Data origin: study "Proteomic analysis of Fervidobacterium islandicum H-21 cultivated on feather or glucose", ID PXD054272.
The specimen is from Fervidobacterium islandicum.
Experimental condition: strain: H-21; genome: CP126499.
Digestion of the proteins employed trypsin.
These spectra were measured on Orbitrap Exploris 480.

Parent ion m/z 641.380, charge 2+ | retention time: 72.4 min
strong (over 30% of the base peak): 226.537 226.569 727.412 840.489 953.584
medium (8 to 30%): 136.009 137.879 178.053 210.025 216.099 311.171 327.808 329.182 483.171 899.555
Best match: GGTLIIPTLSGPR
Certainty: fairly high, 90%
Competing matches: none close
Formula: C57H100N16O17
Calculated monoisotopic mass: 1280.7452 Da
Matched intensity: 51%
Source protein: ABC transporter substrate-binding protein (NA23_09000, A0AAI8GDQ4)
Protein positions: 31-43
Neutral mass: 1280.745 Da
Order not shown by the fragments: G1-T3, P7-S10, G11-R13
Fragment assignments:
216.099: b3
311.171: b4-H2O
329.182: b4
727.412: y7
840.489: y8
953.584: b10